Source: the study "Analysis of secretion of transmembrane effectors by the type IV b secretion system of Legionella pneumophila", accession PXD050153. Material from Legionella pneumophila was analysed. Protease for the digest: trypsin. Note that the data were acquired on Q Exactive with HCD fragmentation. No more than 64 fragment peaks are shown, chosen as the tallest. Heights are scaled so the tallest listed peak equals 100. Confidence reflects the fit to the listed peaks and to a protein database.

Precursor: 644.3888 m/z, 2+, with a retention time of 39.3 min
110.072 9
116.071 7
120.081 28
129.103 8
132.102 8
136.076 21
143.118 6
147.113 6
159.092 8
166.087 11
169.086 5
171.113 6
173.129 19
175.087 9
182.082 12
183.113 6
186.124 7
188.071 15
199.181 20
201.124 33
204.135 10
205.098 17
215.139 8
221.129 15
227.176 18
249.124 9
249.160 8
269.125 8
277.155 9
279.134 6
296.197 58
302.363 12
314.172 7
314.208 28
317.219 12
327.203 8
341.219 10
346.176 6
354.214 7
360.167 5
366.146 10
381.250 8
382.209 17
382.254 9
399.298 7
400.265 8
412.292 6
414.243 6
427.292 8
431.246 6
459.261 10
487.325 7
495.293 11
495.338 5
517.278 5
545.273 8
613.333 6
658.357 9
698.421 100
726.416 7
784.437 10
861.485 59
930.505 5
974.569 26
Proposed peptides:
* LSILYPNGIIGK [0.99]
Chemical formula: C61H102N14O16
Matched intensity: 63%
Backbone bonds with an ion: 8 of 11
Order not fixed by the main ion series: L1-S2, P6-N7, G8-I9
Annotated peaks: 698.421 y7, 861.485 y8, 296.197 b3-H2O, 201.124 b2, 314.208 b3, 974.569 y9, 136.076 imm. Y, 199.181 internal-IL-CO, 173.129 a2, 227.176 internal-IL, 382.209 internal-PNGI, 317.219 y3, 495.293 internal-PNGII, 341.219 internal-GIIG, 204.135 y2, 277.155 internal-LY, 269.125 internal-PNG, 249.160 internal-LY-CO, 129.103 y1-H2O, 427.292 b4, 186.124 y2-H2O, 487.325 y5, 399.298 a4, 147.113 y1, 431.246 y8²⁺, 412.292 y4-H2O, 171.113 internal-GI, 143.118 internal-GI-CO, 183.113 b2-H2O